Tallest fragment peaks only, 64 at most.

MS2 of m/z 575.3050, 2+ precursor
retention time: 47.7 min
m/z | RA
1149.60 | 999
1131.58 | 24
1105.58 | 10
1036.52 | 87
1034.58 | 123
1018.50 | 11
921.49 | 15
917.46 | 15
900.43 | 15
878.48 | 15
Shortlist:
* DRVFRNETL	good, 90%
Mods: none
Protein's organism: Homo sapiens
Neutral mass: 1148.595 Da
Peak identities: y7 (878.48), y8 (1034.58), b7 (917.46), b8 (1018.50), b7-NH3 (900.43), precursor (1149.60)

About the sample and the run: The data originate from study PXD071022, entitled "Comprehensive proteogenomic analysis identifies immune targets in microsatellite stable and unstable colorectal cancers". Source organism: Homo sapiens. Sample conditions: material: primary tumor tissue (colon); clinical group: colorectal adenocarcinoma; extract: HLA class I peptides (W6/32 immunoprecipitation). Enzyme: none (no digestion step). Instrument: Orbitrap Ascend.